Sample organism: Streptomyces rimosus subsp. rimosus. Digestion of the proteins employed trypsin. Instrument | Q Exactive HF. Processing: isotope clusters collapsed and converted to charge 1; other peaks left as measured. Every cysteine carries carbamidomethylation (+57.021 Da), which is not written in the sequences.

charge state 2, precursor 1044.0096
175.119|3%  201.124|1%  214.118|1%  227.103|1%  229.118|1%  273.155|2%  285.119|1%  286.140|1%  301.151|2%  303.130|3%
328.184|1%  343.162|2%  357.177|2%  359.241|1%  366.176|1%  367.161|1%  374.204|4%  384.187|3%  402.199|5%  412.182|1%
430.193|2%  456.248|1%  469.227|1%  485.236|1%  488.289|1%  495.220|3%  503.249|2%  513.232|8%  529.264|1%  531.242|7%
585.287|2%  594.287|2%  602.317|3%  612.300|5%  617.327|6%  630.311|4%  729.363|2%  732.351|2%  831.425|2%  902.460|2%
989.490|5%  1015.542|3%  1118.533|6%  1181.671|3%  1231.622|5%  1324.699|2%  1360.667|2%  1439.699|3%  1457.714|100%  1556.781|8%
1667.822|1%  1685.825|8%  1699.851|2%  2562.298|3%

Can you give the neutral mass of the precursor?
The neutral mass is 2086.005 Da, from (m/z − 1.00728) × 2.

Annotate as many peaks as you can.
[(175.119, "y(1)"), (359.241, "y(3)"), (488.289, "y(4)"), (617.327, "y(5)"), (732.351, "y(6)"), (831.425, "y(7)"), (902.460, "y(8)"), (989.490, "y(9)"), (1118.533, "y(10)"), (1231.622, "y(11)"), (1360.667, "y(12)"), (1457.714, "y(13)"), (729.363, "y(13)++"), (1556.781, "y(14)"), (1685.825, "y(15)"), (303.130, "b(4)"), (402.199, "b(5)"), (531.242, "b(6)"), (630.311, "b(7)"), (1439.699, "y(13)-H2O"), (1667.822, "y(15)-H2O"), (285.119, "b(4)-H2O"), (384.187, "b(5)-H2O"), (513.232, "b(6)-H2O"), (612.300, "b(7)-H2O"), (374.204, "a(5)"), (503.249, "a(6)"), (602.317, "a(7)"), (201.124, "internal-VE-CO"), (214.118, "internal-GGV"), (227.103, "internal-PE"), (229.118, "internal-VE"), (286.140, "internal-GVE"), (301.151, "internal-SGGV"), (343.162, "internal-GGVE"), (469.227, "internal-PEIE")]

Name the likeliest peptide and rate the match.
TSGGVEVPEIESAVDEELAR
Assignment confidence: 99%

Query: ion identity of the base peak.
For m/z 1457.714, the assignment is y(13): the last 13 residues (PEIESAVDEELAR), charge 1+.

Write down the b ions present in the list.
b4, b5, b6 and b7.

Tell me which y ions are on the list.
y1, y3, y4, y5, y6, y7, y8, y9, y10, y11, y12, y13, y14 and y15.

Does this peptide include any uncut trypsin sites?
Zero missed sites.